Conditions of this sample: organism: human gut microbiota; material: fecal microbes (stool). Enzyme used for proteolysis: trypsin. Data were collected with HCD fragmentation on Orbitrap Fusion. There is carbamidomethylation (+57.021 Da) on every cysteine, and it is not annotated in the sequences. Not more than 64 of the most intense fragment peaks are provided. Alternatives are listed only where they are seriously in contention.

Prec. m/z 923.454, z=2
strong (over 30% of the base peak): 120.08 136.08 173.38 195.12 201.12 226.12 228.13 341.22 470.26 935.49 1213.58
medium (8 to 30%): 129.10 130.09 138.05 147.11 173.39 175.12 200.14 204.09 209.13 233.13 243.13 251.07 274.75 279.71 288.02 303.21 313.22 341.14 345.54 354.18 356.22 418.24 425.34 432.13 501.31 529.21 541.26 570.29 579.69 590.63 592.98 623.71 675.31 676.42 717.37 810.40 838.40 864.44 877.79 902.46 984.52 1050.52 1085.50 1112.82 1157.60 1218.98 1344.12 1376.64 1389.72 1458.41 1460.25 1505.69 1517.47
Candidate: [Carbamyl]-ALIEYYDAFIADDRK (85%)
Formula: C84H124N20O27
Calculated monoisotopic mass: 1844.8945 Da
Order taken from the database: A1-L2, A8-D12
Ions assigned: 147.11 y_1 +K; 303.21 y_2 +R; 418.24 y_3 +D; 935.49 y_8; 1050.52 y_9 +D; 1213.58 y_10 +Y; 1376.64 y_11 +Y; 1505.69 y_12 +E; 228.13 b_2 +[Carbamyl]-AL; 341.22 b_3 +I; 470.26 b_4 +E; 129.10 y_1-H2O; 130.09 y_1-NH3; 200.14 a_2; 313.22 a_3; 356.22 internal-LIE; 120.08 immonium F; 136.08 immonium Y